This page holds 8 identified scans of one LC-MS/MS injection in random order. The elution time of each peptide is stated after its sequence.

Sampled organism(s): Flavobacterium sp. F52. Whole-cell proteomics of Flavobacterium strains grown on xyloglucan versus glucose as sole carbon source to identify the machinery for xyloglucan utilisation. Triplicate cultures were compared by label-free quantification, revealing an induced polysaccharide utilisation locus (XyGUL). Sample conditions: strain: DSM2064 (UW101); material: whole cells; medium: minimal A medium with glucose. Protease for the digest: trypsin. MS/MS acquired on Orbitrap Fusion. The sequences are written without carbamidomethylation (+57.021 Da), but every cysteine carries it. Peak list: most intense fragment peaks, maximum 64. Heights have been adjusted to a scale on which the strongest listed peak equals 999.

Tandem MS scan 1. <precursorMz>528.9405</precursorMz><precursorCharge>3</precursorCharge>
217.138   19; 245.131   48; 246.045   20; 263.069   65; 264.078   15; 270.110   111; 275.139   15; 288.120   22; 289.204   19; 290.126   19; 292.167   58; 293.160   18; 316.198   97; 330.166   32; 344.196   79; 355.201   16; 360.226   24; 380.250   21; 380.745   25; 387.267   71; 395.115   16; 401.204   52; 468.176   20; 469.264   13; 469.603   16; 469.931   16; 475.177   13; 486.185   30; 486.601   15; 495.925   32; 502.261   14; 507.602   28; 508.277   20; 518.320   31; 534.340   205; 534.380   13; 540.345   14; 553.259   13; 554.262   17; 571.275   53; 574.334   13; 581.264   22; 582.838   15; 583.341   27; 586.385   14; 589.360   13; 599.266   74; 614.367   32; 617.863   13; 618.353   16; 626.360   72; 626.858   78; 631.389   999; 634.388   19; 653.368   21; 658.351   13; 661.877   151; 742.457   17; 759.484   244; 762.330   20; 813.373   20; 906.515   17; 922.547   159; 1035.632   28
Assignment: DM[Oxidation]ASELYKPFVIR [very strong, 99%]
Assigned peaks:
217.138   19 [?]; 245.131   48 [?]; 246.045   20 [?]; 263.069   65 [b2]; 264.078   15 [?]; 270.110   111 [b3-CH4SO]; 275.139   15 [?]; 288.120   22 [int(ASE)]; 289.204   19 [?]; 290.126   19 [?]; 292.167   58 [int(YK)]; 293.160   18 [?]; 316.198   97 [y5++]; 330.166   32 [int(SEL)]; 344.196   79 [int(PFV)]; 355.201   16 [?]; 360.226   24 [int(FVI)]; 380.250   21 [y6++]; 380.745   25 [?]; 387.267   71 [y3]; 395.115   16 [?]; 401.204   52 [int(ASEL)]; 468.176   20 [?]; 469.264   13 [?]; 469.603   16 [?]; 469.931   16 [?]; 475.177   13 [?]; 486.185   30 [b5-CH4SO]; 486.601   15 [?]; 495.925   32 [?]; 502.261   14 [?]; 507.602   28 [?]; 508.277   20 [?]; 518.320   31 [y8++]; 534.340   205 [y4]; 534.380   13 [?]; 540.345   14 [?]; 553.259   13 [?]; 554.262   17 [?]; 571.275   53 [?]; 574.334   13 [y9-NH3++]; 581.264   22 [?]; 582.838   15 [y9++]; 583.341   27 [?]; 586.385   14 [?]; 589.360   13 [?]; 599.266   74 [b6-CH4SO]; 614.367   32 [y5-NH3]; 617.863   13 [?]; 618.353   16 [?]; 626.360   72 [y10++]; 626.858   78 [y10++ M+1]; 631.389   999 [y5]; 634.388   19 [?]; 653.368   21 [y11-NH3++]; 658.351   13 [?]; 661.877   151 [y11++]; 742.457   17 [y6-NH3]; 759.484   244 [y6]; 762.330   20 [b7-CH4SO]; 813.373   20 [?]; 906.515   17 [?]; 922.547   159 [y7]; 1035.632   28 [y8]
Retention time: 35.0 min

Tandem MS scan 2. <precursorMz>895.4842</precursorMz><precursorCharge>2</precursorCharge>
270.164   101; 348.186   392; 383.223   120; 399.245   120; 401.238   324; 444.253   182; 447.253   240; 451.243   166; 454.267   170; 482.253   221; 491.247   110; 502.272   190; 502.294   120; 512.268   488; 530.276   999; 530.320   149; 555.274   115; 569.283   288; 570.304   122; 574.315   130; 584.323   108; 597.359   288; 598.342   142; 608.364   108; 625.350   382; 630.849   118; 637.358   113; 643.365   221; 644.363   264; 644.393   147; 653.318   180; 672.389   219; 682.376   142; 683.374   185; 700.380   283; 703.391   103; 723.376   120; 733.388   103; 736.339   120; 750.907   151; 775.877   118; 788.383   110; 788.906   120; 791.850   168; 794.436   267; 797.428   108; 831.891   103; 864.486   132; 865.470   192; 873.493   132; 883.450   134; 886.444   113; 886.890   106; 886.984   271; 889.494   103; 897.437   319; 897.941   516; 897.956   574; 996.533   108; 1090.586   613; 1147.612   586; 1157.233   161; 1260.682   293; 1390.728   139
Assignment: SLSLELGPQASFLVSNK [very strong, 99%]
Assigned peaks:
270.164   101 [?]; 348.186   392 [y3]; 383.223   120 [b4-H2O]; 399.245   120 [?]; 401.238   324 [b4]; 444.253   182 [?]; 447.253   240 [y4]; 451.243   166 [?]; 454.267   170 [?]; 482.253   221 [?]; 491.247   110 [?]; 502.272   190 [?]; 502.294   120 [?]; 512.268   488 [b5-H2O]; 530.276   999 [b5]; 530.320   149 [?]; 555.274   115 [?]; 569.283   288 [?]; 570.304   122 [?]; 574.315   130 [y11++]; 584.323   108 [?]; 597.359   288 [?]; 598.342   142 [?]; 608.364   108 [?]; 625.350   382 [b6-H2O]; 630.849   118 [y12++]; 637.358   113 [?]; 643.365   221 [b6]; 644.363   264 [?]; 644.393   147 [?]; 653.318   180 [?]; 672.389   219 [a7]; 682.376   142 [b7-H2O]; 683.374   185 [?]; 700.380   283 [b7]; 703.391   103 [?]; 723.376   120 [?]; 733.388   103 [?]; 736.339   120 [?]; 750.907   151 [?]; 775.877   118 [?]; 788.383   110 [?]; 788.906   120 [?]; 791.850   168 [?]; 794.436   267 [y7]; 797.428   108 [b8]; 831.891   103 [?]; 864.486   132 [?]; 865.470   192 [y8]; 873.493   132 [?]; 883.450   134 [?]; 886.444   113 [?]; 886.890   106 [?]; 886.984   271 [precursor-NH3++]; 889.494   103 [?]; 897.437   319 [?]; 897.941   516 [?]; 897.956   574 [?]; 996.533   108 [b10]; 1090.586   613 [y10]; 1147.612   586 [y11]; 1157.233   161 [?]; 1260.682   293 [y12]; 1390.728   139 [?]
Retention time: 41.4 min

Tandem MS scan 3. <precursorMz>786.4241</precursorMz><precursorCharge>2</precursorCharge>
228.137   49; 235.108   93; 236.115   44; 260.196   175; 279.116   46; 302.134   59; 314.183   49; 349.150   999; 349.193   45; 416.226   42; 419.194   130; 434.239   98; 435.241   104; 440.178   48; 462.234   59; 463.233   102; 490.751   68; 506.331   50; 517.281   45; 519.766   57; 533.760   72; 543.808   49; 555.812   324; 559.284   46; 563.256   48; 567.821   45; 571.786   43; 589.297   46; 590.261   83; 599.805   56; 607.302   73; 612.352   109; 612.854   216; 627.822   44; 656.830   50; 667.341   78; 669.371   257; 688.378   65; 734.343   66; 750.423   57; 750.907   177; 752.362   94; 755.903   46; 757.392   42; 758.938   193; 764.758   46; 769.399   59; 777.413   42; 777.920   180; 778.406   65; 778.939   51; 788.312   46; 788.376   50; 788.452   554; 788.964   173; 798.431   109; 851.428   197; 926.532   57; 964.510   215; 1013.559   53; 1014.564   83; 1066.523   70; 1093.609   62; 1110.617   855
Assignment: AYNLPSKEYFVLK [very strong, 99%]
Assigned peaks:
228.137   49 [?]; 235.108   93 [b2]; 236.115   44 [?]; 260.196   175 [y2]; 279.116   46 [?]; 302.134   59 [?]; 314.183   49 [?]; 349.150   999 [b3]; 349.193   45 [?]; 416.226   42 [?]; 419.194   130 [?]; 434.239   98 [a4]; 435.241   104 [?]; 440.178   48 [int(EYF)]; 462.234   59 [b4]; 463.233   102 [?]; 490.751   68 [?]; 506.331   50 [y4]; 517.281   45 [?]; 519.766   57 [?]; 533.760   72 [b9++]; 543.808   49 [?]; 555.812   324 [y9++]; 559.284   46 [b5]; 563.256   48 [?]; 567.821   45 [?]; 571.786   43 [?]; 589.297   46 [?]; 590.261   83 [?]; 599.805   56 [?]; 607.302   73 [b10++]; 612.352   109 [y10++]; 612.854   216 [?]; 627.822   44 [?]; 656.830   50 [b11++]; 667.341   78 [?]; 669.371   257 [y11++]; 688.378   65 [?]; 734.343   66 [?]; 750.423   57 [?]; 750.907   177 [y12++]; 752.362   94 [int(PSKEYF)]; 755.903   46 [?]; 757.392   42 [b7-NH3]; 758.938   193 [?]; 764.758   46 [?]; 769.399   59 [?]; 777.413   42 [precursor-H2O++]; 777.920   180 [precursor-NH3++]; 778.406   65 [?]; 778.939   51 [?]; 788.312   46 [?]; 788.376   50 [?]; 788.452   554 [?]; 788.964   173 [?]; 798.431   109 [y6]; 851.428   197 [?]; 926.532   57 [y7]; 964.510   215 [?]; 1013.559   53 [y8]; 1014.564   83 [?]; 1066.523   70 [b9]; 1093.609   62 [y9-NH3]; 1110.617   855 [y9]
Retention time: 32.7 min

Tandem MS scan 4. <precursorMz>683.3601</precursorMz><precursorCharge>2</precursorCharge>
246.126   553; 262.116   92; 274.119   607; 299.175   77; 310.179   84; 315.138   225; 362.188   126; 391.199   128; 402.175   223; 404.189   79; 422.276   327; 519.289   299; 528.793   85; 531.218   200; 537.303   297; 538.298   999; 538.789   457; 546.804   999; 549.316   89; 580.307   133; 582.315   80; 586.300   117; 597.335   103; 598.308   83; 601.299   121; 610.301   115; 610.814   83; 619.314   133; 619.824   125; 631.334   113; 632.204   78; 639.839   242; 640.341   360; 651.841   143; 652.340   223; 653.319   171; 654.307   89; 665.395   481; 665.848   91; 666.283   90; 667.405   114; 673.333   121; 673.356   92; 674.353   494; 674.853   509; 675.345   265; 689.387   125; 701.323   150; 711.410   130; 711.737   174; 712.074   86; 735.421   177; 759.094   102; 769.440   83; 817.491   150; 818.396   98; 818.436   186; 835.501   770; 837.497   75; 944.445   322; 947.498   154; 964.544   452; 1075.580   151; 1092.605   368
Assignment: SWQEGLKDFKK [very strong, 99%]
Assigned peaks:
246.126   553 [a2]; 262.116   92 [?]; 274.119   607 [b2]; 299.175   77 [?]; 310.179   84 [?]; 315.138   225 [?]; 362.188   126 [?]; 391.199   128 [int(KDF)]; 402.175   223 [b3]; 404.189   79 [?]; 422.276   327 [y3]; 519.289   299 [y4-H2O]; 528.793   85 [?]; 531.218   200 [b4]; 537.303   297 [y4]; 538.298   999 [y9-NH3++]; 538.789   457 [?]; 546.804   999 [y9++]; 549.316   89 [?]; 580.307   133 [?]; 582.315   80 [?]; 586.300   117 [?]; 597.335   103 [?]; 598.308   83 [?]; 601.299   121 [b10-H2O++]; 610.301   115 [b10++]; 610.814   83 [?]; 619.314   133 [?]; 619.824   125 [?]; 631.334   113 [y10-NH3++]; 632.204   78 [?]; 639.839   242 [y10++]; 640.341   360 [y10++ M+1]; 651.841   143 [?]; 652.340   223 [?]; 653.319   171 [?]; 654.307   89 [?]; 665.395   481 [y5]; 665.848   91 [?]; 666.283   90 [?]; 667.405   114 [?]; 673.333   121 [a6]; 673.356   92 [?]; 674.353   494 [precursor-H2O++]; 674.853   509 [precursor-NH3++]; 675.345   265 [?]; 689.387   125 [?]; 701.323   150 [b6]; 711.410   130 [?]; 711.737   174 [?]; 712.074   86 [?]; 735.421   177 [?]; 759.094   102 [?]; 769.440   83 [?]; 817.491   150 [y7-H2O]; 818.396   98 [?]; 818.436   186 [?]; 835.501   770 [y7]; 837.497   75 [?]; 944.445   322 [b8]; 947.498   154 [?]; 964.544   452 [y8]; 1075.580   151 [y9-NH3]; 1092.605   368 [y9]
Retention time: 22.1 min

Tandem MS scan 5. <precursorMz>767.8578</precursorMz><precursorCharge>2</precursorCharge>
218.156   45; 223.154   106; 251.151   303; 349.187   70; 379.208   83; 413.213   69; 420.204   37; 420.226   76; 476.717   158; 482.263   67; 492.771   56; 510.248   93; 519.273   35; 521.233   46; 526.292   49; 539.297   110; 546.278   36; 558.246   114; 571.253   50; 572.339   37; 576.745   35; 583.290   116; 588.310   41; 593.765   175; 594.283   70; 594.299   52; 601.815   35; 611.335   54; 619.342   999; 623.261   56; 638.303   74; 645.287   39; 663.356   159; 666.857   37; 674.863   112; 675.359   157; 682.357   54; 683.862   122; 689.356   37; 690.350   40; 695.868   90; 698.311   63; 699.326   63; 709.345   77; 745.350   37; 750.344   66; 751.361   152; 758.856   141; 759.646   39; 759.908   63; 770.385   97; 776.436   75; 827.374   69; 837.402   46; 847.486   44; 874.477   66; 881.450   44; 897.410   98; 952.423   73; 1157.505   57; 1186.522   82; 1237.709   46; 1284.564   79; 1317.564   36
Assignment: HLGAMQAQDYAMAK [very strong, 99%]
Assigned peaks:
218.156   45 [?]; 223.154   106 [a2]; 251.151   303 [b2]; 349.187   70 [y3]; 379.208   83 [b4]; 413.213   69 [?]; 420.204   37 [?]; 420.226   76 [y4]; 476.717   158 [b9++]; 482.263   67 [?]; 492.771   56 [?]; 510.248   93 [b5]; 519.273   35 [?]; 521.233   46 [?]; 526.292   49 [?]; 539.297   110 [?]; 546.278   36 [?]; 558.246   114 [b10++]; 571.253   50 [?]; 572.339   37 [?]; 576.745   35 [?]; 583.290   116 [y5]; 588.310   41 [?]; 593.765   175 [b11++]; 594.283   70 [?]; 594.299   52 [?]; 601.815   35 [?]; 611.335   54 [?]; 619.342   999 [?]; 623.261   56 [?]; 638.303   74 [b6]; 645.287   39 [?]; 663.356   159 [?]; 666.857   37 [?]; 674.863   112 [?]; 675.359   157 [?]; 682.357   54 [?]; 683.862   122 [?]; 689.356   37 [?]; 690.350   40 [?]; 695.868   90 [?]; 698.311   63 [y6]; 699.326   63 [y13++]; 709.345   77 [b7]; 745.350   37 [?]; 750.344   66 [?]; 751.361   152 [?]; 758.856   141 [precursor-H2O++]; 759.646   39 [?]; 759.908   63 [?]; 770.385   97 [?]; 776.436   75 [?]; 827.374   69 [?]; 837.402   46 [b8]; 847.486   44 [?]; 874.477   66 [?]; 881.450   44 [?]; 897.410   98 [y8]; 952.423   73 [b9]; 1157.505   57 [?]; 1186.522   82 [b11]; 1237.709   46 [?]; 1284.564   79 [y12]; 1317.564   36 [b12]
Retention time: 20.5 min

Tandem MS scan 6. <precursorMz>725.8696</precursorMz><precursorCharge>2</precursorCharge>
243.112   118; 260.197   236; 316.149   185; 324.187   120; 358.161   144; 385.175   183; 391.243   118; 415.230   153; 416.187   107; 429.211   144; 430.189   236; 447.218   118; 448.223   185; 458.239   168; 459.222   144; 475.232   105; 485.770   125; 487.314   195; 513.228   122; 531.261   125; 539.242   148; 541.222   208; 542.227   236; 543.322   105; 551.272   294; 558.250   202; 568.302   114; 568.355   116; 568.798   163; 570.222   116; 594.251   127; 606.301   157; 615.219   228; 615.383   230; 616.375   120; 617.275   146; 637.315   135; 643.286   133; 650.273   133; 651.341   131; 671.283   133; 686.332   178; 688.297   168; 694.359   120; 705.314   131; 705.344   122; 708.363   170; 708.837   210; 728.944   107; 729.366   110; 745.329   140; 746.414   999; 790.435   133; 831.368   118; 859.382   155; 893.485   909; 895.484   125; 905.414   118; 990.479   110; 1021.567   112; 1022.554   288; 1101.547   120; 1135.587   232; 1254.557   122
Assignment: SDLNQFMQNLIK [very strong, 99%]
Assigned peaks:
243.112   118 [?]; 260.197   236 [y2]; 316.149   185 [b3]; 324.187   120 [?]; 358.161   144 [?]; 385.175   183 [?]; 391.243   118 [?]; 415.230   153 [?]; 416.187   107 [?]; 429.211   144 [?]; 430.189   236 [b4]; 447.218   118 [?]; 448.223   185 [?]; 458.239   168 [?]; 459.222   144 [?]; 475.232   105 [?]; 485.770   125 [?]; 487.314   195 [y4]; 513.228   122 [?]; 531.261   125 [?]; 539.242   148 [?]; 541.222   208 [b5-NH3]; 542.227   236 [?]; 543.322   105 [?]; 551.272   294 [?]; 558.250   202 [b5]; 568.302   114 [y9++]; 568.355   116 [?]; 568.798   163 [?]; 570.222   116 [?]; 594.251   127 [?]; 606.301   157 [?]; 615.219   228 [?]; 615.383   230 [y5]; 616.375   120 [?]; 617.275   146 [?]; 637.315   135 [?]; 643.286   133 [?]; 650.273   133 [?]; 651.341   131 [?]; 671.283   133 [?]; 686.332   178 [?]; 688.297   168 [b6-NH3]; 694.359   120 [?]; 705.314   131 [b6]; 705.344   122 [?]; 708.363   170 [?]; 708.837   210 [?]; 728.944   107 [?]; 729.366   110 [?]; 745.329   140 [?]; 746.414   999 [y6]; 790.435   133 [?]; 831.368   118 [?]; 859.382   155 [?]; 893.485   909 [y7]; 895.484   125 [?]; 905.414   118 [?]; 990.479   110 [?]; 1021.567   112 [y8]; 1022.554   288 [?]; 1101.547   120 [?]; 1135.587   232 [y9]; 1254.557   122 [?]
Retention time: 42.5 min

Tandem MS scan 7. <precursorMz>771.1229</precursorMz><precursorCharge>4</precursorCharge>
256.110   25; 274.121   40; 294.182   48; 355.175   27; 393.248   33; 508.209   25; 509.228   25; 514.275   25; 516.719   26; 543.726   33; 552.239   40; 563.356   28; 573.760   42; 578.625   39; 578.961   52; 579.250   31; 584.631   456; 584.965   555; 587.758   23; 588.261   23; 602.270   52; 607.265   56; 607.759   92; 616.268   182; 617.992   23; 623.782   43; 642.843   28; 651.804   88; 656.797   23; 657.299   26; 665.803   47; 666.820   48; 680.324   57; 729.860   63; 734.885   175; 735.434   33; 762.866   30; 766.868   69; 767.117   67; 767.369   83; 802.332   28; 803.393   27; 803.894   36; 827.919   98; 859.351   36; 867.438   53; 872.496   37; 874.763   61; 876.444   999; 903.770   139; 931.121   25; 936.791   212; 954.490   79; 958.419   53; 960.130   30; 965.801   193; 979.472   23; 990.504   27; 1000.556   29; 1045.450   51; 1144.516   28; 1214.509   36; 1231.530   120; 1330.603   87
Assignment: WSVSGDREDAAGVPDAPSHFQHTAGLVFK [very strong, 99%]
Assigned peaks:
256.110   25 [b2-H2O]; 274.121   40 [b2]; 294.182   48 [y2]; 355.175   27 [b3-H2O]; 393.248   33 [y3]; 508.209   25 [b9-NH3++]; 509.228   25 [?]; 514.275   25 [?]; 516.719   26 [b9++]; 543.726   33 [b10-NH3++]; 552.239   40 [b10++]; 563.356   28 [y5]; 573.760   42 [?]; 578.625   39 [?]; 578.961   52 [?]; 579.250   31 [b11-NH3++]; 584.631   456 [y16+++]; 584.965   555 [y16+++ M+1]; 587.758   23 [b11++]; 588.261   23 [b11++ M+1]; 602.270   52 [?]; 607.265   56 [b12-H2O++]; 607.759   92 [b12-NH3++]; 616.268   182 [b12++]; 617.992   23 [?]; 623.782   43 [?]; 642.843   28 [y11++]; 651.804   88 [?]; 656.797   23 [b13-H2O++]; 657.299   26 [b13-H2O++ M+1]; 665.803   47 [b13++]; 666.820   48 [?]; 680.324   57 [?]; 729.860   63 [?]; 734.885   175 [y13++]; 735.434   33 [y7]; 762.866   30 [?]; 766.868   69 [precursor-NH3++++]; 767.117   67 [precursor-NH3++++ M+1]; 767.369   83 [precursor-NH3++++ M+2]; 802.332   28 [?]; 803.393   27 [?]; 803.894   36 [?]; 827.919   98 [y15++]; 859.351   36 [?]; 867.438   53 [y16-H2O++]; 872.496   37 [y8]; 874.763   61 [y25+++]; 876.444   999 [y16++]; 903.770   139 [y26+++]; 931.121   25 [?]; 936.791   212 [y27+++]; 954.490   79 [y18++]; 958.419   53 [?]; 960.130   30 [?]; 965.801   193 [y28+++]; 979.472   23 [?]; 990.504   27 [?]; 1000.556   29 [y9]; 1045.450   51 [?]; 1144.516   28 [?]; 1214.509   36 [b12-NH3]; 1231.530   120 [b12]; 1330.603   87 [b13]
Retention time: 32.1 min

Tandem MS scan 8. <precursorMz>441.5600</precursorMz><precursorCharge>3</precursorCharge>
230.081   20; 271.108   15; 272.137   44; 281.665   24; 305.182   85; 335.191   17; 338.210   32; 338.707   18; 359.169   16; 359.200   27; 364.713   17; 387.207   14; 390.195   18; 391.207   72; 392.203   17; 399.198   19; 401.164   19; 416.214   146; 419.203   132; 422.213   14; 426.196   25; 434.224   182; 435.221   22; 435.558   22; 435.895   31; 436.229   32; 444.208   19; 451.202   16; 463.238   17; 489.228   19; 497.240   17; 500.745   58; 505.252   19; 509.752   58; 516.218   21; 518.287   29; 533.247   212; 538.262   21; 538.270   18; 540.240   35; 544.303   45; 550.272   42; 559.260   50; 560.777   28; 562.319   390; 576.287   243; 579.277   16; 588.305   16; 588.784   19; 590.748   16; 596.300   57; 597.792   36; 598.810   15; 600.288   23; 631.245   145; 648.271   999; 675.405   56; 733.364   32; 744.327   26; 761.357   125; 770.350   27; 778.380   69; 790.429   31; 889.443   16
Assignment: RDFNDIKETGK [very strong, 99%]
Assigned peaks:
230.081   20 [?]; 271.108   15 [?]; 272.137   44 [b2]; 281.665   24 [y5++]; 305.182   85 [y3]; 335.191   17 [?]; 338.210   32 [y6++]; 338.707   18 [?]; 359.169   16 [?]; 359.200   27 [?]; 364.713   17 [?]; 387.207   14 [y7-NH3++]; 390.195   18 [?]; 391.207   72 [a3]; 392.203   17 [?]; 399.198   19 [?]; 401.164   19 [?]; 416.214   146 [y4-H2O]; 419.203   132 [b3]; 422.213   14 [?]; 426.196   25 [?]; 434.224   182 [y4]; 435.221   22 [?]; 435.558   22 [precursor-H2O+++]; 435.895   31 [precursor-H2O+++ M+1]; 436.229   32 [b7-H2O++]; 444.208   19 [?]; 451.202   16 [?]; 463.238   17 [?]; 489.228   19 [?]; 497.240   17 [?]; 500.745   58 [b8-H2O++]; 505.252   19 [a4]; 509.752   58 [b8++]; 516.218   21 [b4-NH3]; 518.287   29 [?]; 533.247   212 [b4]; 538.262   21 [?]; 538.270   18 [?]; 540.240   35 [?]; 544.303   45 [y5-H2O]; 550.272   42 [?]; 559.260   50 [?]; 560.777   28 [?]; 562.319   390 [y5]; 576.287   243 [?]; 579.277   16 [?]; 588.305   16 [?]; 588.784   19 [b10++]; 590.748   16 [?]; 596.300   57 [?]; 597.792   36 [?]; 598.810   15 [?]; 600.288   23 [?]; 631.245   145 [b5-NH3]; 648.271   999 [b5]; 675.405   56 [y6]; 733.364   32 [a6]; 744.327   26 [b6-NH3]; 761.357   125 [b6]; 770.350   27 [?]; 778.380   69 [?]; 790.429   31 [y7]; 889.443   16 [b7]
Retention time: 13.0 min